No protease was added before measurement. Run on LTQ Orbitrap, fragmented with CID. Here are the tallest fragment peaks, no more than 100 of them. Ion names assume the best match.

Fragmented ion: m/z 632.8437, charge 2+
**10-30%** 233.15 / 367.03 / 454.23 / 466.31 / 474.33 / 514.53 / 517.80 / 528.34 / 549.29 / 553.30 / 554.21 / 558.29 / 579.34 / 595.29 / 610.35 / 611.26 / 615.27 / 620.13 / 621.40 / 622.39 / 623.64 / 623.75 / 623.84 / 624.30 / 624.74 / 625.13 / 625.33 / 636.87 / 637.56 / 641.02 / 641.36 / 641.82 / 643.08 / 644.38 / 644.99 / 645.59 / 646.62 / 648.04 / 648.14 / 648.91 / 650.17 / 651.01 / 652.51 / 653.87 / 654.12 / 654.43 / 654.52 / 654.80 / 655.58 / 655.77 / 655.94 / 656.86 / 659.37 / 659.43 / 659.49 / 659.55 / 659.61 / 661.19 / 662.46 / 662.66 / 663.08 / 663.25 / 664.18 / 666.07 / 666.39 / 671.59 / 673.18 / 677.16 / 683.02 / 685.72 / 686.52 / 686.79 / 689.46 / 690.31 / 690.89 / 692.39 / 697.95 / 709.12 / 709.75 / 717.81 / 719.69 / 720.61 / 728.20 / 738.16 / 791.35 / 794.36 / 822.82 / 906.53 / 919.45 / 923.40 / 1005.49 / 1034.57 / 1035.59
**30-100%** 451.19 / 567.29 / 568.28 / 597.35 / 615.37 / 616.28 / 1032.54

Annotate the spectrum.
233.15 is y2, 474.33 is y4, 621.40 is y5, 906.53 is y8, 517.80 is y9 2+, 791.35 is b7, 919.45 is b8, 1032.54 is b9, 567.29 is b10 2+, 558.29 is b10-H2O 2+, 623.84 is parent-H2O 2+

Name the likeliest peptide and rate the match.
TEQGDIFKITL
P(correct): 99%

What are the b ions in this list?
b7, b8, b9 and b10.

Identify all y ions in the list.
y2, y4, y5, y8 and y9.

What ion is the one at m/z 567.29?
The identity of the m/z 567.29 peak is b10 2+: the first 10 residues (TEQGDIFKIT), charge 2+.